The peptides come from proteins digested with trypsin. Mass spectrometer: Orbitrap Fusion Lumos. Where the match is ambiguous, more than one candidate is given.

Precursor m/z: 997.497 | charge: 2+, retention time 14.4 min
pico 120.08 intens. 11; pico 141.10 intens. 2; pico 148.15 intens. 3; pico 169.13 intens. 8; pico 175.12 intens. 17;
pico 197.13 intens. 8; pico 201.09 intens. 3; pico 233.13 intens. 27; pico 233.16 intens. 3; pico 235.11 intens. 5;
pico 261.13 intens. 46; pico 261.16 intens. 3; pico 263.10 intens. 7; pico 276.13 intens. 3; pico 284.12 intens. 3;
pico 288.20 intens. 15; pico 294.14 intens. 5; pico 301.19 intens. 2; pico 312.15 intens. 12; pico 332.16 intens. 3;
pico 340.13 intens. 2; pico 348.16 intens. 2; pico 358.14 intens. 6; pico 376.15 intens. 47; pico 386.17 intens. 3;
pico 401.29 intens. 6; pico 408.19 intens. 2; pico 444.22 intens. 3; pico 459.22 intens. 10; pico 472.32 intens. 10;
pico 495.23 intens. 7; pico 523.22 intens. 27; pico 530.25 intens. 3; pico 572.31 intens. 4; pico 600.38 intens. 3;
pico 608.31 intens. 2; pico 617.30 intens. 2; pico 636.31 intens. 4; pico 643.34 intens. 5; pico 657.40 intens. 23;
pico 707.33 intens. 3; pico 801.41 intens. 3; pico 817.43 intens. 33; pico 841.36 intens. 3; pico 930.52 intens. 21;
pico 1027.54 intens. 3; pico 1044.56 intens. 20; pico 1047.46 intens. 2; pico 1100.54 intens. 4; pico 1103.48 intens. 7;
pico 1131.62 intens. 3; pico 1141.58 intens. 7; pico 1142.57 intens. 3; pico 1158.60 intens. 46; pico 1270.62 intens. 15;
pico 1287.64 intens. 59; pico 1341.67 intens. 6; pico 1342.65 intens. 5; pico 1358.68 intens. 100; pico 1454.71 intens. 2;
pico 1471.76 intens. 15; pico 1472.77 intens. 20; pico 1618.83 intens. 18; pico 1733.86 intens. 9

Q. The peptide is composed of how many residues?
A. It has 17 residues.

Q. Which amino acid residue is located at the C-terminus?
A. Arginine [R].

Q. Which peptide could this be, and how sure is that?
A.
1. M[Oxidation]LDFLAENNLC[Carbamidomethyl]GQAILR: 0.99

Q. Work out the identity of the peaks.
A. {"y12": 1358.68, "y11": 1287.64, "b3": 376.15, "b2": 261.13, "y10": 1158.60, "y7": 817.43, "a2": 233.13, "b4": 523.22, "y6": 657.40, "y8": 930.52, "y9": 1044.56, "y13 iso1": 1472.77, "y14": 1618.83, "y1": 175.12, "y13": 1471.76, "y11-NH3": 1270.62, "y2": 288.20, "b3-CH4SO": 312.15, "immonium F": 120.08, "y4": 472.32, "b4-CH4SO": 459.22, "y15": 1733.86, "b2-CH4SO": 197.13, "int DF": 263.10, "a4": 495.23, "y10-NH3": 1141.58, "y3": 401.29, "y12-NH3": 1341.67, "b3-H2O": 358.14, "int DF-CO": 235.11, "b6-CH4SO": 643.34, "b5-CH4SO": 572.31, "b5": 636.31, "int AE": 201.09, "y5": 600.38, "y14-NH3^2": 801.41, "y9-NH3": 1027.54, "a5": 608.31, "a3": 348.16}